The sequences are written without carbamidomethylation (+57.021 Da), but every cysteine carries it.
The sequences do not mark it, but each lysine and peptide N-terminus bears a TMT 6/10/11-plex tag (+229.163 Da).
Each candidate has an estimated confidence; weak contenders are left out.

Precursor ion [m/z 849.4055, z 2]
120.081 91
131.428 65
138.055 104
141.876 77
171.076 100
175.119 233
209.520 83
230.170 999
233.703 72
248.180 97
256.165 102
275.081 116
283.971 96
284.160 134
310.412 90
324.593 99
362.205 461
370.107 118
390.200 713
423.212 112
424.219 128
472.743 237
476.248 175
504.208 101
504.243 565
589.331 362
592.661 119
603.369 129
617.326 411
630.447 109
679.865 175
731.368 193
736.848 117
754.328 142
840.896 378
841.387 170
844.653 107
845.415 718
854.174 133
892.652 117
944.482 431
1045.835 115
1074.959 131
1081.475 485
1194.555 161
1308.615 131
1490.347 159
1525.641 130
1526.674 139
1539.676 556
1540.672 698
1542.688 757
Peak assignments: y1 = 175.119, y6 = 754.328, y9 = 1081.475, y10 = 1194.555, y11 = 1308.615, b1 = 390.200, b2 = 504.243, b3 = 617.326, b4 = 731.368, b5 = 845.415, b6 = 944.482, a1 = 362.205, a2 = 476.248, a3 = 589.331, precursor-NH3++ = 840.896, int(CN) = 275.081, imm F = 120.081, intact tag = 230.170
Assignment: CNINNVCNFASR (confident)
Modified residues: only the fixed ones
Elemental formula: C66[13C]4H113N22[15N]O22S2
Precursor error: -0.7 ppm
Matched intensity: 54%
Cleavages seen: 7 of 11
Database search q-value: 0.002
Cleavage: one end was not made by the enzyme

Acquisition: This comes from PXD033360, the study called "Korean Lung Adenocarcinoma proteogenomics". The sample was taken from Homo sapiens. Conditions of this sample: material: lung tissue; clinical group: never-smoker lung adenocarcinoma without EGFR or ALK alteration; extract: tryptic peptides, high-pH reversed-phase fraction, global proteome; fraction: 16. For digestion, trypsin was used. MS instrument: Q Exactive | fragmentation: HCD.